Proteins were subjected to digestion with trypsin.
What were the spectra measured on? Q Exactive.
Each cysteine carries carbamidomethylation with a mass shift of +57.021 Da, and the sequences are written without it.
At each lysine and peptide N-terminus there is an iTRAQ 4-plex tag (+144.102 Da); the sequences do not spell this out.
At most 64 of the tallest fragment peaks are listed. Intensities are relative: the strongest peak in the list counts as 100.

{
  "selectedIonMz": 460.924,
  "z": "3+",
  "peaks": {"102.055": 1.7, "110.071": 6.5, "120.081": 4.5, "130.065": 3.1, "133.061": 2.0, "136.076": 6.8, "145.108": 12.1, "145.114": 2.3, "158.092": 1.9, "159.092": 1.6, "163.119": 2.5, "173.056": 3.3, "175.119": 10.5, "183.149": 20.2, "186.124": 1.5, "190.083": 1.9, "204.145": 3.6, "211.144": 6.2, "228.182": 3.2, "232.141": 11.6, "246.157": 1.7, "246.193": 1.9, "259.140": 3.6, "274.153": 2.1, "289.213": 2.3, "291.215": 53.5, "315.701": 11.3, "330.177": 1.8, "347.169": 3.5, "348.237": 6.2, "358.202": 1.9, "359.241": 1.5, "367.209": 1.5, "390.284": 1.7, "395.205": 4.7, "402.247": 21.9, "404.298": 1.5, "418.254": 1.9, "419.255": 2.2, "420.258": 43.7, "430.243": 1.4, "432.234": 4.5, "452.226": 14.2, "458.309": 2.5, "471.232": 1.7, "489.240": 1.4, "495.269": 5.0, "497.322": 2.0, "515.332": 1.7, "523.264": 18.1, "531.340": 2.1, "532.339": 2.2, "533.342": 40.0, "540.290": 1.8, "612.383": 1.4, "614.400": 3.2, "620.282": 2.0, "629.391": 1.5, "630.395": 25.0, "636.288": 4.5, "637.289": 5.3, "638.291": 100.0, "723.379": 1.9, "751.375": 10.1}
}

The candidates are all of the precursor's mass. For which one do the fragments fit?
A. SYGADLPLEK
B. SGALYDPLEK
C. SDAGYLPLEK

SYGADLPLEK, choice A. Per candidate, the matched b and y ions number 11 for A, 7 for B and 9 for C.

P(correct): 0.99
Identified fragments: 102.055 imm. E; 136.076 imm. Y; 145.108 tag ion; 183.149 internal LP-CO; 204.145 a1+; 211.144 internal LP; 232.141 b1+; 291.215 y1+; 315.701 y4++; 367.209 a2+; 395.205 b2+; 402.247 y2-H2O+; 420.258 y2+; 452.226 b3+; 495.269 a4+; 515.332 y3-H2O+; 523.264 b4+; 533.342 y3+; 612.383 y4-H2O+; 620.282 b5-H2O+; 630.395 y4+; 638.291 b5+; 723.379 a6+; 751.375 b6+